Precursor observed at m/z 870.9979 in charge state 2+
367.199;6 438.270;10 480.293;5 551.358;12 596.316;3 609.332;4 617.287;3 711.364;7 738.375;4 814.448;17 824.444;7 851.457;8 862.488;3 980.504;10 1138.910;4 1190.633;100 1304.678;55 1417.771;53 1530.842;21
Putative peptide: IPILNPLELEEIGYK (secure)
Modified residues: none | Chemical formula: C82H133N17O24 | Mass error: +5.9 ppm | Cleavages seen: 10 of 14 | Precursor neutral mass: 1739.981 Da
Fragment matches: 367.199 [y3+], 438.270 [PILN internal], 551.358 [b5+], 609.332 [y5+], 711.364 [PLELEE internal], 738.375 [y6+], 814.448 [y14++], 851.457 [y7+], 862.488 [prec-NH3++], 980.504 [y8+], 1190.633 [y10+], 1304.678 [y11+], 1417.771 [y12+], 1530.842 [y13+]

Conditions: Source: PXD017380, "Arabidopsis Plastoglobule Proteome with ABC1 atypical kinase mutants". The biological material was derived from Arabidopsis thaliana. The sample: strain: Col-0; time: 2.5 weeks growth; medium: soil, 16 hour photoperiod. Protease for the digest: trypsin. The instrument in this experiment was Q Exactive.